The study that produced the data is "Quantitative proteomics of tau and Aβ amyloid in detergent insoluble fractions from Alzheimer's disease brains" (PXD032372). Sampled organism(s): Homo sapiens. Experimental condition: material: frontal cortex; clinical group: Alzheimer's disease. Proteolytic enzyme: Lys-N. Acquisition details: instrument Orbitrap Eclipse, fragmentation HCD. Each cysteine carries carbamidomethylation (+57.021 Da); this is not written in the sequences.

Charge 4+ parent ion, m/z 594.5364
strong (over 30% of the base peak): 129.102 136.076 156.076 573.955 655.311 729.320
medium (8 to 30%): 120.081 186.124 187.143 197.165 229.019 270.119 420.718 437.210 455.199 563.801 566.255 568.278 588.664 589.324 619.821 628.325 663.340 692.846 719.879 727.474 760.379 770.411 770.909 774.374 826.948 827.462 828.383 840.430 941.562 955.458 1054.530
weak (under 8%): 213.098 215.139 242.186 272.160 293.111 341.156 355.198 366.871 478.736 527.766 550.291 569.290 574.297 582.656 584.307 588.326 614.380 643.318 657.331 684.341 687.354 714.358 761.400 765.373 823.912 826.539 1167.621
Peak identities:
| m/z | ion |
|---|---|
| 437.21 | y3 |
| 566.26 | y4 |
| 729.32 | y5 |
| 828.38 | y6 |
| 643.32 | b5 |
| 714.36 | b6 |
| 563.80 | b10++ |
| 628.33 | b11++ |
| 692.85 | b12++ |
| 774.37 | b13++ |
| 823.91 | b14++ |
| 619.82 | b11-NH3++ |
| 684.34 | b12-NH3++ |
| 765.37 | b13-H2O++ |
| 120.08 | imm. F |
| 136.08 | imm. Y |
Proposed sequence: KERNDAKNAVEEYVYEFRD
Estimated confidence: 0.99
Mods: none
Molecular formula: C103H155N29O36
Calculated monoisotopic mass: 2374.1190 Da
Intensity explained: 33%
Bonds covered: 9 of 18
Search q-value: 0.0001
Precursor neutral mass: 2374.116 Da
Further peaks fit a co-eluting peptide: KLTLSALVDGKSINAGGH, charge 3, m/z 594.33; its peaks: y1 156.08, y2 213.10, b2 242.19, y3 270.12, y4 341.16, y5 455.20, y7 655.31, b7 727.47, b8 826.54, y9 840.43, b9 941.56, y10 955.46, y11 1054.53